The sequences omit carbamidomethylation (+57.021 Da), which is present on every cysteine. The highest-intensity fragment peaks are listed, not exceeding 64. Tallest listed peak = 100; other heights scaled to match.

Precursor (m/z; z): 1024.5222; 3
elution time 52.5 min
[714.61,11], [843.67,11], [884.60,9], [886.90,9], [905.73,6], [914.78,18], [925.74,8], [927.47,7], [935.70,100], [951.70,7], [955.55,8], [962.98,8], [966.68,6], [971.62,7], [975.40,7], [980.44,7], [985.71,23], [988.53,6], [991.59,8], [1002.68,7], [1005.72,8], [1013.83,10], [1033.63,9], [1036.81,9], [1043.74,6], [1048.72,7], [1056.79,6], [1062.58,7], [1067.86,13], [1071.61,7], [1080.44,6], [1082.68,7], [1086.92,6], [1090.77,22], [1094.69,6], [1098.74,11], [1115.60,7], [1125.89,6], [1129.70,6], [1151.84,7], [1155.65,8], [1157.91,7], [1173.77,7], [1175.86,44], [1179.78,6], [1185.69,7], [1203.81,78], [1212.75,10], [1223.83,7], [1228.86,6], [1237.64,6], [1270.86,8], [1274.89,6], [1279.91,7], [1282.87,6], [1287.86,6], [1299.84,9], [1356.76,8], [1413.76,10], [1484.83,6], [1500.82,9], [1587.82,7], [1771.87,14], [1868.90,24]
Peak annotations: y_8+ (714.61) | y_9+ +E (843.67) | y_10+ +A (914.78) | y_11+ +A (985.71) | y_12+ +L (1098.74) | y_13+ +N (1212.75) | y_14+ +S (1299.84) | y_15+ +G (1356.76) | y_16+ +G (1413.76) | y_18+ +SS (1587.82) | y_20+ +PS (1771.87) | y_21+ +P (1868.90) | y_22++ +L (991.59) | y_26++ (1157.91) | b_8+ (905.73) | b_10+ +GA (1033.63) | b_11+ +G (1090.77) | b_12+ +L (1203.81) | b_15+ +PPS (1484.83) | b_25++ (1179.78) | b_12-H2O+ (1185.69) | a_10+ (1005.72) | a_12+ (1175.86) | y_20++ or b_19++ (886.90) | y_17+ or y_32++ (1500.82)
Candidate sequences:
1. ARTLTNTFGAGLPPSSSGGSNLAAESGGGALPR: near certain
PTMs: none
Monoisotopic mass: 3070.5432 Da
Error: +0.5 ppm
Protein match: Dystrophia myotonica WD repeat-containing protein (DMWD, A0ABM5ES94)
Location: 489-521

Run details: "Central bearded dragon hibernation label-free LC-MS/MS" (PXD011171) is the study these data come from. Source species: Pogona vitticeps. The proteins underwent trypsin digestion. MS/MS acquired on Orbitrap Fusion Lumos. Fragments were measured at unit resolution, so match them within 0.5 m/z.